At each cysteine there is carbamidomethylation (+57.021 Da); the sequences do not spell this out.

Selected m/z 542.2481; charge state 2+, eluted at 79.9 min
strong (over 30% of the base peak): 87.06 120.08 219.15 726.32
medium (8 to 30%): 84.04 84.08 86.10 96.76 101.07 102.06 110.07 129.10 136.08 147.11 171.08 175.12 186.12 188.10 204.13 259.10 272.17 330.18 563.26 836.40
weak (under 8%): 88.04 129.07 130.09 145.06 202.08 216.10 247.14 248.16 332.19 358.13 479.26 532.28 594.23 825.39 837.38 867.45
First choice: GSNVYCLDR (confidence 0.99)
Chemical formula: C44H70N14O16S
Precursor mass error: +0.1 ppm
Share of listed intensity explained: 33%
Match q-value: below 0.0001
Protein: Coatomer subunit alpha (TRIADDRAFT_24616, B3RTT6)
Residues: 577-585
Order not shown by the fragments: G1-S2, C6-D8
Peak labels:
86.10 → Imm-L/I
87.06 → Imm-N
88.04 → Imm-D
136.08 → Imm-Y
145.06 → b2+
175.12 → y1+
259.10 → b3+
563.26 → y4+
726.32 → y5+
825.39 → y6+

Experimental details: The sample is from Trichoplax sp. H2. FASP digestion of pooled Trichoplax (10 or 30 animals), 0.8-3 ug peptide, nanoLC 75 cm C18 column with 460 min gradient, Q Exactive Plus. Digested with trypsin. Precursor fragmentation: HCD.